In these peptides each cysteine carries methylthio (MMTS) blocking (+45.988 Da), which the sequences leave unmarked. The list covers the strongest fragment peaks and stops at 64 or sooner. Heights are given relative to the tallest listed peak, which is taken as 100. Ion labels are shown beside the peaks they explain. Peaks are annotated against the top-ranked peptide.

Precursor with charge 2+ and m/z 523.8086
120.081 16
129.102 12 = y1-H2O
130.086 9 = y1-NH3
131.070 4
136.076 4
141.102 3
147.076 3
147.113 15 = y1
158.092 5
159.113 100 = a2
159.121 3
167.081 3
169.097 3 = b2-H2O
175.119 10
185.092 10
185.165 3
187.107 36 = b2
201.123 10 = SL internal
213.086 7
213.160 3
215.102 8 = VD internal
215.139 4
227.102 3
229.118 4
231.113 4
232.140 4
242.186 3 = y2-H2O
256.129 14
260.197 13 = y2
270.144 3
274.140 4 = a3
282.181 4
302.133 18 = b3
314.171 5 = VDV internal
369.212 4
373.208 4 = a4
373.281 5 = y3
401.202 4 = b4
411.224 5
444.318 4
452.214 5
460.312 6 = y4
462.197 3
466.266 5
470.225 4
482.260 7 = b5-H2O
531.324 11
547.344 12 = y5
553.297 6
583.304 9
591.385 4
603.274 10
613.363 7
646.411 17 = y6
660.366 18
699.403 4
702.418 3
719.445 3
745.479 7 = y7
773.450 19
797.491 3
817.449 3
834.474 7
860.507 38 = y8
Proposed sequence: SVDVVSSLLK (secure, 99%)
Elemental formula: C46H83N11O16; Bonds covered: 8 of 9; Measured neutral mass: 1045.603 Da; Order not fixed by the main ion series: S1-V2
Probable co-eluting peptide: DPDQFALLK/2 at m/z 523.78, with b2 213.09, y4 444.32, y5 591.39, y6 719.45, y7 834.47

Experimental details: The origin of the sample is Marchantia polymorpha. Proteins were proteolysed with trypsin. MS instrument: Orbitrap Exploris 480 | fragmentation: HCD.